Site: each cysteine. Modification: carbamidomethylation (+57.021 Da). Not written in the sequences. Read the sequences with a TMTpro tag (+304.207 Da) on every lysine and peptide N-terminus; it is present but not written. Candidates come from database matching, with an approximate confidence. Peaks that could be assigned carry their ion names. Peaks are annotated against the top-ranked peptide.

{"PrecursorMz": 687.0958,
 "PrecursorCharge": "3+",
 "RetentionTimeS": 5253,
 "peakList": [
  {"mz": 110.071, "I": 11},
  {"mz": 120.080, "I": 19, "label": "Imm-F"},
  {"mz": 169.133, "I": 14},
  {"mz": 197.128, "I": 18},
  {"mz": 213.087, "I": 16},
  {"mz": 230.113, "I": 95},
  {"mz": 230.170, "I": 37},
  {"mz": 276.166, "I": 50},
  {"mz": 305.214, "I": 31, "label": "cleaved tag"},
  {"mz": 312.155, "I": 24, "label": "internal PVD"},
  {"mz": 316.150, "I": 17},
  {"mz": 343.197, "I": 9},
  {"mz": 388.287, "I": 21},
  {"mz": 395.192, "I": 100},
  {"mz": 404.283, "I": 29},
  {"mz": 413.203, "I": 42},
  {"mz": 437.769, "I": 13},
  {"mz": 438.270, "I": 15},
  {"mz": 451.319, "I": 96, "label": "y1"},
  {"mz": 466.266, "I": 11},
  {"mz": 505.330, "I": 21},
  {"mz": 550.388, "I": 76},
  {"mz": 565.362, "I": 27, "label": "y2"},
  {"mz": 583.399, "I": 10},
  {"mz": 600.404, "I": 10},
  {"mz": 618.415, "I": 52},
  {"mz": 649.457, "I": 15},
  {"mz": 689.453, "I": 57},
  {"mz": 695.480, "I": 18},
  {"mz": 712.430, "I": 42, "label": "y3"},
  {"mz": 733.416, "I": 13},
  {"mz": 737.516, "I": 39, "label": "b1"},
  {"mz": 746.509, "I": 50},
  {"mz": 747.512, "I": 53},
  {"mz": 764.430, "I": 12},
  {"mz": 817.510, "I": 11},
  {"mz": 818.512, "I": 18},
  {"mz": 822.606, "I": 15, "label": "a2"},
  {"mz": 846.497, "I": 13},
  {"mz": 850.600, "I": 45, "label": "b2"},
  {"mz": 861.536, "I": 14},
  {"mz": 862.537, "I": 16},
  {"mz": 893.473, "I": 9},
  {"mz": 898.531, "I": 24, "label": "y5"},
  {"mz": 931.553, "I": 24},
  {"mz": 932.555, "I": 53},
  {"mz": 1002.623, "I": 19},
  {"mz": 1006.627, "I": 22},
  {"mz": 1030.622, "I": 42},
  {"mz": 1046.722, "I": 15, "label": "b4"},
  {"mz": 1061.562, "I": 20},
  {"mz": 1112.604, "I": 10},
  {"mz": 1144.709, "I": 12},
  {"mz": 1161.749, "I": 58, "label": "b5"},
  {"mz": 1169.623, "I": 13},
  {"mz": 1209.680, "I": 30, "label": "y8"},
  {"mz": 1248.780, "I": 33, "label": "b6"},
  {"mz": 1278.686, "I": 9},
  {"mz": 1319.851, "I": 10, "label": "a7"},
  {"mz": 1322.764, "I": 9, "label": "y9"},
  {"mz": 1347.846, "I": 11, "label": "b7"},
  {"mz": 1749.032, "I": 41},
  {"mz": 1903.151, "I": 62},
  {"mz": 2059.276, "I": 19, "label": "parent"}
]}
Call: KLPVDSVFNK, firm
Elemental formula: C77[13C]21H162N16[15N]6O24
Theoretical neutral mass: 2058.2659 Da
Error: -0.2 ppm
Backbone bonds with an ion: 8 of 9
Protein's organism: Mus musculus
Observed mass: 2058.266 Da
Stretches of unproven order: P3-V4

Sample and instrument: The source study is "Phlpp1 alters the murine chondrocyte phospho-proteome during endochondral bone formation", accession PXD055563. The sample material stems from Mus musculus. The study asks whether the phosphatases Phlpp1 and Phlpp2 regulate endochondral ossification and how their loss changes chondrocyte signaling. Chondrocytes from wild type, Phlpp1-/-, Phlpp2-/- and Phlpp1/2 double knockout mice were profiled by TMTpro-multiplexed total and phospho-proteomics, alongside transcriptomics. Conditions of this sample: material: chondrocytes; extract: total protein (unenriched); fraction: 09. Enzyme used for proteolysis: trypsin. The instrument was Orbitrap Fusion Lumos.